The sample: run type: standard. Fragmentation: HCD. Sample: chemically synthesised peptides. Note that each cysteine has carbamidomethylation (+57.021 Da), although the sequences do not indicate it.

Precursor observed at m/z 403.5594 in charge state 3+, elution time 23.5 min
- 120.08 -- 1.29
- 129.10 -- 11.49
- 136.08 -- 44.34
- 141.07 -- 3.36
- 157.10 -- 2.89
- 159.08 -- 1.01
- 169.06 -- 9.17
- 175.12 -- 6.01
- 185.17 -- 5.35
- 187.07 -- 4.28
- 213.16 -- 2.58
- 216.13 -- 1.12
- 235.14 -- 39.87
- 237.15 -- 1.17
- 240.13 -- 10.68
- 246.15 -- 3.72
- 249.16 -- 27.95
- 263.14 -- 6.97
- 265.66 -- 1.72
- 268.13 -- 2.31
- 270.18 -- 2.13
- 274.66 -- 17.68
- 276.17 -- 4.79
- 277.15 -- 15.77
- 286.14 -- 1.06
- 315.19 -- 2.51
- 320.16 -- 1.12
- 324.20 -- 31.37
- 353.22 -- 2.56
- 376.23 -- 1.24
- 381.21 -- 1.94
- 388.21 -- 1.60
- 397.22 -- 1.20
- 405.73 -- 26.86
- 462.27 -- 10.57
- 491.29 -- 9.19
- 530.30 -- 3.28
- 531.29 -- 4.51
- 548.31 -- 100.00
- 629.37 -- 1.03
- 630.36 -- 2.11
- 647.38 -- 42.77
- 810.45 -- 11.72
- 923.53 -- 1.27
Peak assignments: 129.10 = internal GV-CO | 136.08 = imm Y | 157.10 = internal GV | 159.08 = a_2 | 169.06 = b_2-H2O | 175.12 = y_1 | 185.17 = internal VL-CO | 187.07 = b_2 | 213.16 = internal VL | 216.13 = internal SK | 235.14 = internal YV-CO | 237.15 = y_4-H2O++ | 246.15 = y_4++ | 249.16 = internal LY-CO | 263.14 = internal YV | 265.66 = y_5-H2O++ | 268.13 = b_3-H2O | 270.18 = internal GVL | 274.66 = y_5++ | 276.17 = y_2 | 277.15 = internal LY | 286.14 = b_3 | 315.19 = y_6-H2O++ | 320.16 = internal YVG | 324.20 = y_6++ | 376.23 = internal VLY | 381.21 = b_4-H2O | 397.22 = y_7-NH3++ | 405.73 = y_7++ | 462.27 = y_8++ | 491.29 = y_4 | 530.30 = y_5-H2O | 531.29 = y_5-NH3 | 548.31 = y_5 | 629.37 = y_6-H2O | 630.36 = y_6-NH3 | 647.38 = y_6 | 810.45 = y_7 | 923.53 = y_8
Best match: EGVLYVGSKTR
Estimated confidence: confident, 99%
Modifications: none; Elemental formula: C53H89N15O17; Error: +0.2 ppm; Share of listed intensity explained: 96%; Observed mass: 1207.656 Da; Residues the ladder does not order: E1-G2, S8-K9